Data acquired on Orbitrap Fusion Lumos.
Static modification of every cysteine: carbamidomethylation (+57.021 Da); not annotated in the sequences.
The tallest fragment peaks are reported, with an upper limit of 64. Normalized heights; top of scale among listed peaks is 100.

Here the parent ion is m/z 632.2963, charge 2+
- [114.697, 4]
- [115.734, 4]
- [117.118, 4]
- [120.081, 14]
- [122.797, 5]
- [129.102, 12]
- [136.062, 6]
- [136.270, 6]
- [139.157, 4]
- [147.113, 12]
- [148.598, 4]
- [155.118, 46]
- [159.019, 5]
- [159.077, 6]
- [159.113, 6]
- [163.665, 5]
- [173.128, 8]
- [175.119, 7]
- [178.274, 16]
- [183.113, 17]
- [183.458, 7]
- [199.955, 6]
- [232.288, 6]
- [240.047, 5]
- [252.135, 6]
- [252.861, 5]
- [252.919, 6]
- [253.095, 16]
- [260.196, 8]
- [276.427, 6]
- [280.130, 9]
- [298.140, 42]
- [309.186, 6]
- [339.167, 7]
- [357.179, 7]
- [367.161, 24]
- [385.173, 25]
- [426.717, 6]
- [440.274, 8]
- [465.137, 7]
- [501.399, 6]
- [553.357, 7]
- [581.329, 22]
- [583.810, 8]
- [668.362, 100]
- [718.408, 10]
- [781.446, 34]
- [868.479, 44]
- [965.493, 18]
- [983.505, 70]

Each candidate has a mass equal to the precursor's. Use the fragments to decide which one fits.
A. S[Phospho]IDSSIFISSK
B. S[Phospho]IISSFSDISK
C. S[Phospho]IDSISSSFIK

Answer: C (S[Phospho]IDSISSSFIK). b and y ion matches: 5 for A, 2 for B and 7 for C.

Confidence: 99%
What each peak is: 120.081 is Imm-F; 129.102 is y1-H2O; 147.113 is y1; 183.113 is b2-H3PO4; 253.095 is a2; 260.196 is y2; 298.140 is b3-H3PO4; 385.173 is b4-H3PO4; 465.137 is b4-H2O; 581.329 is y5; 668.362 is y6; 781.446 is y7; 868.479 is y8; 965.493 is y9-H2O; 983.505 is y9